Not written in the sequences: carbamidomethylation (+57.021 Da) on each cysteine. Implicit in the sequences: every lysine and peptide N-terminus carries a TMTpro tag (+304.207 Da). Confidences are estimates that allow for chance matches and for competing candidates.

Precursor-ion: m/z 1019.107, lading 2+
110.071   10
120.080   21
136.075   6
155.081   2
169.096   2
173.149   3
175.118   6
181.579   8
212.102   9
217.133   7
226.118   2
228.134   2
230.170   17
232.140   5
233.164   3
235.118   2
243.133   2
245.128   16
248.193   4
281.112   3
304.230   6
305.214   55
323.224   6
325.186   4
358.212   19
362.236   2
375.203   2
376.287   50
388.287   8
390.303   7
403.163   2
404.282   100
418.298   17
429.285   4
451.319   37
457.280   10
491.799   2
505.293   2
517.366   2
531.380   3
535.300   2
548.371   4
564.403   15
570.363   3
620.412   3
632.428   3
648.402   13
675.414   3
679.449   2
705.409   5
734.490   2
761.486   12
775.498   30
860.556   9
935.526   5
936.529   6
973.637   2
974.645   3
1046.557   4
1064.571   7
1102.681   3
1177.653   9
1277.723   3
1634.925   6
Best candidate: VPFLVLECPNLK
How sure: 99%
Explained intensity: 73%; Cleavages seen: 9 of 11; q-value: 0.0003; Neutral mass: 2036.199 Da; Residues the ladder does not order: P2-F3, P9-N10
Assignments:
110.071   10 [?]
120.080   21 [Imm-F]
136.075   6 [?]
155.081   2 [?]
169.096   2 [?]
173.149   3 [?]
175.118   6 [?]
181.579   8 [?]
212.102   9 [int PN]
217.133   7 [int PF-CO]
226.118   2 [?]
228.134   2 [int NL]
230.170   17 [?]
232.140   5 [?]
233.164   3 [?]
235.118   2 [?]
243.133   2 [int LE]
245.128   16 [int PF]
248.193   4 [?]
281.112   3 [?]
304.230   6 [?]
305.214   55 [intact tag]
323.224   6 [?]
325.186   4 [int PNL]
358.212   19 [int PFL]
362.236   2 [?]
375.203   2 [?]
376.287   50 [a1]
388.287   8 [?]
390.303   7 [?]
403.163   2 [int LEC]
404.282   100 [b1]
418.298   17 [?]
429.285   4 [?]
451.319   37 [y1]
457.280   10 [int PFLV]
491.799   2 [?]
505.293   2 [?]
517.366   2 [?]
531.380   3 [?]
535.300   2 [?]
548.371   4 [?]
564.403   15 [y2]
570.363   3 [int PFLVL]
620.412   3 [a3]
632.428   3 [?]
648.402   13 [b3]
675.414   3 [?]
679.449   2 [?]
705.409   5 [?]
734.490   2 [?]
761.486   12 [b4]
775.498   30 [y4]
860.556   9 [b5]
935.526   5 [y5]
936.529   6 [y5 iso1]
973.637   2 [b6]
974.645   3 [?]
1046.557   4 [y6-H2O]
1064.571   7 [y6]
1102.681   3 [b7]
1177.653   9 [y7]
1277.723   3 [?]
1634.925   6 [?]

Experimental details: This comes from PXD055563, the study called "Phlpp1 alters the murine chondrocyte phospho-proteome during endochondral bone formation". Sample source (organism): Mus musculus. Cleaved with trypsin. The peptides were measured on Orbitrap Fusion Lumos.